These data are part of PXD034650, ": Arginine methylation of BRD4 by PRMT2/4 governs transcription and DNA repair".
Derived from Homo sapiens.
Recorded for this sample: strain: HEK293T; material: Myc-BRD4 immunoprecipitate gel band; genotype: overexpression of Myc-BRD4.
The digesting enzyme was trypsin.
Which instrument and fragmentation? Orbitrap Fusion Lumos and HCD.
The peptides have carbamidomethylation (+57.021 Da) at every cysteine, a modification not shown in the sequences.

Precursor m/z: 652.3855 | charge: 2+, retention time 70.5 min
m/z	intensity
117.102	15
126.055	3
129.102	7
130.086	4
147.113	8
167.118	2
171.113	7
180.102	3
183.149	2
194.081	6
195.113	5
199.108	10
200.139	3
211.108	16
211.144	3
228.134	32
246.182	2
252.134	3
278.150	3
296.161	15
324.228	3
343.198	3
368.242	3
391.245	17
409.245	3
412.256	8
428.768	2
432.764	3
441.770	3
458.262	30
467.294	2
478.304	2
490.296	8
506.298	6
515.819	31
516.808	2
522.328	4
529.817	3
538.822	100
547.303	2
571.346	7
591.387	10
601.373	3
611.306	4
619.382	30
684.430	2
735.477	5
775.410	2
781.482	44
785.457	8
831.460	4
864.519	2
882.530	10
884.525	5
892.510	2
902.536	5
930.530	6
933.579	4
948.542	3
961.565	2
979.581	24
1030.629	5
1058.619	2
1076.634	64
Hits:
* VQPPTPLLPS[+27.9949]VK - 90%
Mods: formylation on S10
Formula: C61H102N14O17
Monoisotopic mass: 1302.7547 Da
Share of listed intensity explained: 77%
Bond coverage: 9 of 11
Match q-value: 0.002
Species: Homo sapiens
Observed mass: 1302.756 Da
Order not shown by the fragments: V1-Q2, P9-S10
Interpreted peaks: {"147.113": "y1", "246.182": "y2", "458.262": "y4", "571.346": "y5", "684.430": "y6", "781.482": "y7", "391.245": "y7++", "882.530": "y8", "441.770": "y8++", "979.581": "y9", "490.296": "y9++", "1076.634": "y10", "538.822": "y10++", "228.134": "b2", "129.102": "y1-H2O", "130.086": "y1-NH3", "343.198": "y3-H2O", "864.519": "y8-H2O", "432.764": "y8-H2O++", "961.565": "y9-H2O", "1058.619": "y10-H2O", "529.817": "y10-H2O++", "211.108": "b2-NH3", "200.139": "a2", "167.118": "internal PP-CO", "171.113": "internal PT-CO", "183.149": "internal PL-CO", "195.113": "internal PP", "199.108": "internal PT", "211.144": "internal PL", "278.150": "internal PPT-H2O", "296.161": "internal PPT", "324.228": "internal PLL", "409.245": "internal PTPL", "506.298": "internal PPTPL", "522.328": "internal PTPLL", "619.382": "internal PPTPLL"}